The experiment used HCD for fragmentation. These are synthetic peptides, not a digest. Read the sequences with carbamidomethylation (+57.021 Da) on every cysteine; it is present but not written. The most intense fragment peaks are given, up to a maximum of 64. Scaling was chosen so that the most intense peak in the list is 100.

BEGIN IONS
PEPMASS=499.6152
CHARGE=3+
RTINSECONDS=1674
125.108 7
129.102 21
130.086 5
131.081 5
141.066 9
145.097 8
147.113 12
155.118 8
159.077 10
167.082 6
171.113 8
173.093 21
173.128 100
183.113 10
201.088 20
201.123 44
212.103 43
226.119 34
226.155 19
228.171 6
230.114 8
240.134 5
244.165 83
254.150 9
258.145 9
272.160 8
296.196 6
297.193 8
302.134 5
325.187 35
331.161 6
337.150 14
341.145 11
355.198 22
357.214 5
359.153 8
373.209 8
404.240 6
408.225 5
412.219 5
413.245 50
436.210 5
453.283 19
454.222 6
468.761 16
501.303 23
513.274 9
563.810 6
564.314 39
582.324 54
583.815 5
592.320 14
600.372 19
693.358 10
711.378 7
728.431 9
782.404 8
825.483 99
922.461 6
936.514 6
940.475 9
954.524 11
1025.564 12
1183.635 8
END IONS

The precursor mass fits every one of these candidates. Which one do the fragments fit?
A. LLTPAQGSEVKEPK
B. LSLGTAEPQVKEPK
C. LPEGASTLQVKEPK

The answer is B. b and y ions matched in the spectrum: 5 for A, 14 for B and 6 for C.

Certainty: confident, 99%
Ion assignments: 129.102 (y1-18); 130.086 (y1-17); 131.081 (int GT-28); 141.066 (int GT-18); 145.097 (int TA-28); 147.113 (y1); 159.077 (int GT); 171.113 (int LG); 173.093 (int TA); 173.128 (a2); 183.113 (b2-18); 201.088 (int AE); 201.123 (b2); 212.103 (int GTA-18); 226.119 (int PQ); 226.155 (y2-18); 228.171 (int VK); 230.114 (int GTA); 240.134 (int KE-18); 244.165 (y2); 254.150 (int LGT-18); 258.145 (int KE); 272.160 (int LGT); 296.196 (b3-18); 302.134 (int TAE); 325.187 (int PQV); 355.198 (y3-18); 357.214 (int VKE); 373.209 (y3); 404.240 (y7-18^2); 413.245 (y7^2); 453.283 (int PQVK); 468.761 (y8-18^2); 501.303 (y4); 563.810 (y10^2); 582.324 (int PQVKE); 592.320 (y11^2); 600.372 (y5); 728.431 (y6); 825.483 (y7); 936.514 (y8-18); 954.524 (y8); 1025.564 (y9); 1183.635 (y11)